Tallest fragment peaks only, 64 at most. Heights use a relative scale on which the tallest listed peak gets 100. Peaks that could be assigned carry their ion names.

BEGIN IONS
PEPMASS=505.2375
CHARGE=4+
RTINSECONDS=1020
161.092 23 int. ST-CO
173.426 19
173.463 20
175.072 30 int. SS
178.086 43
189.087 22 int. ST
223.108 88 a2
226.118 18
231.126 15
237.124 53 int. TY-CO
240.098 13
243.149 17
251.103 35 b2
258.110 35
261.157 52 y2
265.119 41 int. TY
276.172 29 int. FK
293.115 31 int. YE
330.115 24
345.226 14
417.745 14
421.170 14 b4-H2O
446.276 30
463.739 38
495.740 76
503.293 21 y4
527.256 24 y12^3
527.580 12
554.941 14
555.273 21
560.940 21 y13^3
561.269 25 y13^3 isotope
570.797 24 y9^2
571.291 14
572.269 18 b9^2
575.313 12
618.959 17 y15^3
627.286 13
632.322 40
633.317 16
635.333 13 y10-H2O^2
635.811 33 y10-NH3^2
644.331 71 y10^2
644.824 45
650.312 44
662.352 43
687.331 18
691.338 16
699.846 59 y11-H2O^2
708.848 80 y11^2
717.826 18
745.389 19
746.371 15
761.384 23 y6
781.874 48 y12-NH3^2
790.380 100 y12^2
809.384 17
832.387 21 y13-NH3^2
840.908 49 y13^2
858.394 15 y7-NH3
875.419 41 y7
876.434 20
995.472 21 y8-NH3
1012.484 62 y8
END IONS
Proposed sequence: YSSTYEFKHNEENKNK, 0.99
Chemical formula: C88H128N24O31
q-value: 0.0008
Measured neutral mass: 2016.921 Da
Order not fixed by the main ion series: N13-K14, N15-K16
Probably mixed in: QAM[Oxidation]SETGIR (2+, m/z 504.74): 345.226: y3, 446.276: y4, 575.313: y5, 662.352: y6, 809.384: y7

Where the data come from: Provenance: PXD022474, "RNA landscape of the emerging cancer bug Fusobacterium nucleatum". The sample analysed here came from Fusobacterium nucleatum subsp. nucleatum ATCC 23726. Sample conditions: strain: ATCC 23726. Proteins were proteolysed with trypsin. Run on Orbitrap Fusion, fragmented with HCD.